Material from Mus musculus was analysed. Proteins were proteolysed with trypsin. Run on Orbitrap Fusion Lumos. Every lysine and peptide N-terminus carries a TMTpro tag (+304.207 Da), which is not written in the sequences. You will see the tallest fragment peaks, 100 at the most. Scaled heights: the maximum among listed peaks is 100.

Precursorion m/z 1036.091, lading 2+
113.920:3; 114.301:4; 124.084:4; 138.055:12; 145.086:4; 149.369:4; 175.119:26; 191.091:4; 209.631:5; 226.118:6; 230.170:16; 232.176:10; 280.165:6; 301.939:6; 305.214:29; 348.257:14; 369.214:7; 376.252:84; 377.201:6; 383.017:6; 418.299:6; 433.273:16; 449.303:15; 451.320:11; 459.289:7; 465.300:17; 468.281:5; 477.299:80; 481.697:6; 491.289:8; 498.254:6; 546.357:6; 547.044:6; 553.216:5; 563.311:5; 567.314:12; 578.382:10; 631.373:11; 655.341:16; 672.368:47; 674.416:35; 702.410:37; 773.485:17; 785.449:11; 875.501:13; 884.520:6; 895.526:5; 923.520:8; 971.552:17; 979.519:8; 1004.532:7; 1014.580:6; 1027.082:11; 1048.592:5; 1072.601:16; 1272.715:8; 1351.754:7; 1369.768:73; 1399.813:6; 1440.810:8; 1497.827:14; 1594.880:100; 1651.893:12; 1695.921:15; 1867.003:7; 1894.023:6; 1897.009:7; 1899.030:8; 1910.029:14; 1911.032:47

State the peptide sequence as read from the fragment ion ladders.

The precursor at m/z 1036.091 with charge 2+ has a neutral mass of 2070.167 Da.

y fragments, read from the C-terminus, starting with one water and one proton (19.018):
y1 175.119: +156.101 = R
y ion 672.368: +497.249 = a stretch that the mass alone does not identify
y ion 785.449: +113.081 = L/I
y ion 884.520: +99.071 = V
y ion 971.552: +87.032 = S
y ion 1072.601: +101.049 = T
y ion 1272.715: +200.114 = a gap (could be L/I + S, or T + V, in either order)
y ion 1369.768: +97.053 = P
y ion 1440.810: +71.042 = A
y ion 1497.827: +57.017 = G
y ion 1594.880: +97.053 = P
y ion 1695.921: +101.041 = T
Delta mass, final y ion to intact peptide (MH+): 375.25 = A with the terminal +304.21

b series | from N-terminus | start H+ (1.007):
b1 376.252: +375.245 = A with the terminal +304.21
b2 477.299: +101.047 = T
b4 631.373: +154.074 = a gap (could be G + P, in either order)
b5 702.410: +71.037 = A
b ion 1399.813: +697.403 = a stretch that the mass alone does not identify

Putting the steps together: ATPGAP(200.114 Da)TSVL(497.249 Da)R. This is not a full sequence. Each L may be isoleucine.

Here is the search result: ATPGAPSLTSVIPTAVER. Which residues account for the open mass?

- SL: calculated 200.116, observed 200.114
- PTAVE: calculated 497.249, observed 497.249
The peptide's calculated mass is 2070.165 Da.

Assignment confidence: high
Fragment matches:
y1	175.119
y6	672.368
y7	785.449
y8	884.520
y9	971.552
y10	1072.601
y12	1272.715
y13	1369.768
y14	1440.810
y15	1497.827
y16	1594.880
y17	1695.921
b1	376.252
b2	477.299
b4	631.373
b5	702.410
b12	1399.813
y6-NH3	655.341
y13-H2O	1351.754
b2-H2O	459.289
a1	348.257
a2	449.303
a3	546.357
a5	674.416
prec-H2O++	1027.082
int PGA	226.118
int APSL	369.214
int PTAVE	498.254
tag ion	305.214